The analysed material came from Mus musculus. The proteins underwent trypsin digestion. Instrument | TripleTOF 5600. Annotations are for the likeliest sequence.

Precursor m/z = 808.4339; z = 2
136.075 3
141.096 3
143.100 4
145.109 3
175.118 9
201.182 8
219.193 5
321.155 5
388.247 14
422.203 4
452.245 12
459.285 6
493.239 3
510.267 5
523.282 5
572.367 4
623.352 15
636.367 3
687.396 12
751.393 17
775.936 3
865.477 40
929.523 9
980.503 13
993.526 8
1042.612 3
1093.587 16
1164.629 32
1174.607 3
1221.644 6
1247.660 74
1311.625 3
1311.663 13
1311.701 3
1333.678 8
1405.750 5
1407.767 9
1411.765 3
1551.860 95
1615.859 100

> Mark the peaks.
immonium Y (136.08), y1 (175.12), y2-17 (321.16), y3-17 (422.20), b1 (452.25), b2-64 (459.29), y4-17 (493.24), y4 (510.27), b2 (523.28), b3-64 (572.37), y5 (623.35), b3 (636.37), b4-64 (687.40), b4 (751.39), y7 (865.48), b6-64 (929.52), y8 (980.50), b6 (993.53), b7-64 (1042.61), y9 (1093.59), y10 (1164.63), precursor (1615.86)

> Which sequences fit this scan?
[+304.2054]-M[+15.9949]ALDIEIATYR
Reliability: confident, 99%